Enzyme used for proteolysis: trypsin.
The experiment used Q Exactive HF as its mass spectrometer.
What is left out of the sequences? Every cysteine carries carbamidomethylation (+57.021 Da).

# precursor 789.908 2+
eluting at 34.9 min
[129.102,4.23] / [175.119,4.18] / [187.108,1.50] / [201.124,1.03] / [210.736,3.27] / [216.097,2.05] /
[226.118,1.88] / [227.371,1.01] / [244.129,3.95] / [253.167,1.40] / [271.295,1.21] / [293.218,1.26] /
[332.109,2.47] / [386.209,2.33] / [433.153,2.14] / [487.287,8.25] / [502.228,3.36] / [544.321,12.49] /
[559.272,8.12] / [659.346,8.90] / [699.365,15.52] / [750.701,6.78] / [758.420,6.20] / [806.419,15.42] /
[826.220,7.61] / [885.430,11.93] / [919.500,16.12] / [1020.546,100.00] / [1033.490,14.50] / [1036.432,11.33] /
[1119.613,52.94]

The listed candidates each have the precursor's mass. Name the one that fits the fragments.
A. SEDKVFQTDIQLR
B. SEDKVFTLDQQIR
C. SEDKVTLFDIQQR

Chosen: C (SEDKVTLFDIQQR).

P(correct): 99%
Peak assignments:
175.119  y1
201.124  int VT
244.129  int DK
332.109  b3
544.321  y4
559.272  b5
659.346  y5
806.419  y6
919.500  y7
1020.546  y8
1119.613  y9